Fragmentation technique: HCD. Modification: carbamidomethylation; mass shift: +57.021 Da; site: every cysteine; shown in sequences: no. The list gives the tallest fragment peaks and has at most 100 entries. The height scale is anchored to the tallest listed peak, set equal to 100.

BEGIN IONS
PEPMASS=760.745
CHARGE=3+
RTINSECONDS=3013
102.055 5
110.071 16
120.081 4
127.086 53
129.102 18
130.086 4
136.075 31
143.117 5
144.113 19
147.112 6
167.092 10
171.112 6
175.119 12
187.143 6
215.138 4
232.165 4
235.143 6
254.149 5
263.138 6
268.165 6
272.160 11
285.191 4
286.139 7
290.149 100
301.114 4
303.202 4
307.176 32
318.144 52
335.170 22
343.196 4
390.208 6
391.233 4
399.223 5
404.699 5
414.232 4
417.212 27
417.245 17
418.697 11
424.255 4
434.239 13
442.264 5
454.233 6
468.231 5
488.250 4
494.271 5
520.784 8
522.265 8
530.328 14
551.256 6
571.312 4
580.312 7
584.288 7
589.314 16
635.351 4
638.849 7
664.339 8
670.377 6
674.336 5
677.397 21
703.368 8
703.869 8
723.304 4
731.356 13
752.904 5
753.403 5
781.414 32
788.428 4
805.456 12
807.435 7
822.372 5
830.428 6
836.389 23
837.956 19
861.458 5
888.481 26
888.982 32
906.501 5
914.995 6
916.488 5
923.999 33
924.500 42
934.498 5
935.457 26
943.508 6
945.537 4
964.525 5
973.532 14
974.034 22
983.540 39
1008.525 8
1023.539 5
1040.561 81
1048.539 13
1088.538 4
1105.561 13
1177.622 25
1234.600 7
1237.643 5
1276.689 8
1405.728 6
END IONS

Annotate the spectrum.
102.055 (immonium E) | 110.071 (immonium H) | 120.081 (immonium F) | 136.075 (immonium Y) | 143.117 (internal VA-CO) | 144.113 (a1) | 171.112 (internal VA) | 187.143 (internal TL-CO) | 215.138 (internal TL) | 235.143 (internal YV-CO) | 254.149 (internal VAT-H2O) | 263.138 (internal YV) | 272.160 (internal VAT) | 286.139 (internal GVE) | 307.176 (a2) | 318.144 (b2-NH3) | 335.170 (b2) | 343.196 (internal ATLG) | 399.223 (internal LGVE) | 417.212 (b3-NH3) | 434.239 (b3) | 488.250 (b4-NH3) | 520.784 (y9++) | 580.312 (y10-H2O++) | 584.288 (y5) | 589.314 (y10++) | 638.849 (y11++) | 703.368 (y12++) | 703.869 (y12++ isotope) | 731.356 (y6) | 752.904 (y13++) | 753.403 (y13++ isotope) | 781.414 (y14++) | 830.428 (y7) | 837.956 (y15++) | 888.481 (y16++) | 888.982 (y16++ isotope) | 914.995 (y17-H2O++) | 923.999 (y17++) | 924.500 (y17++ isotope) | 943.508 (y8) | 964.525 (y18-H2O++) | 973.532 (y18++) | 974.034 (y18++ isotope) | 1023.539 (y9-NH3) | 1040.561 (y9) | 1177.622 (y10) | 1276.689 (y11) | 1405.728 (y12)

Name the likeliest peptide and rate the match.
(+43.01)-KYVATLGVEVHPLVFHTNRG [0.95]

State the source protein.
GTP-binding nuclear protein Ran (RAN, P62826), residues 38 to 57.

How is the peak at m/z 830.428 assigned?
The identity of the m/z 830.428 peak is y7: the last 7 residues (VFHTNRG), charge 1+.